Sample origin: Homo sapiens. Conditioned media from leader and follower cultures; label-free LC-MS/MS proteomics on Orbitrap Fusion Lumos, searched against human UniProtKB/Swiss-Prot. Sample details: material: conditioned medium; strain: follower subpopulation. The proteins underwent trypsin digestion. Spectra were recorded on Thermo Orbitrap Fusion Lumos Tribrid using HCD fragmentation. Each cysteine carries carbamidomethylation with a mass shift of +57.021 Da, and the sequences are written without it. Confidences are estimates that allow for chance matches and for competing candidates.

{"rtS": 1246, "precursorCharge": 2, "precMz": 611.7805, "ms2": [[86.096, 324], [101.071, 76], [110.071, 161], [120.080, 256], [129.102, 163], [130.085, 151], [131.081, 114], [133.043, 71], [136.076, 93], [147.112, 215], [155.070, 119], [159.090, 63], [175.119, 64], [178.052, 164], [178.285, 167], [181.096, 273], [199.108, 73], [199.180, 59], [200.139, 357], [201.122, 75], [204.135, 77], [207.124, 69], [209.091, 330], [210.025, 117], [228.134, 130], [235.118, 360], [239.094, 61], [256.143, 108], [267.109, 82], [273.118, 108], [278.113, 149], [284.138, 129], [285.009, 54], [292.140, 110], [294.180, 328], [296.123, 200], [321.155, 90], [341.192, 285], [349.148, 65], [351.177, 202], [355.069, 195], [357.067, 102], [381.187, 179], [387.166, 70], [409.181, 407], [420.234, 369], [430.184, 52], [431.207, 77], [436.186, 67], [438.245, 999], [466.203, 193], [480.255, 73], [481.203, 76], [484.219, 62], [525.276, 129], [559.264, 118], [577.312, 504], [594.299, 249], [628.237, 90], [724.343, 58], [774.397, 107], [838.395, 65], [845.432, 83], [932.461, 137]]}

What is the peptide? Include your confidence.
1. EPSANM[Oxidation]PWFK | firm

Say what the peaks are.
120.080: imm F
129.102: y(1)-H2O
130.085: y(1)-NH3
147.112: y(1)
159.090: imm W
199.108: a(2)
209.091: b(2)-H2O
273.118: int(SAN)
294.180: y(2)
296.123: b(3)-H2O
431.207: int(PWF)
480.255: y(3)
481.203: b(5)-H2O
577.312: y(4)
628.237: b(6)-H2O
724.343: y(5)
838.395: y(6)
845.432: y(7)-CH4SO
932.461: y(8)-CH4SO

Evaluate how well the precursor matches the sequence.
By calculation the m/z is 611.7817, which means an error of -2.0 ppm.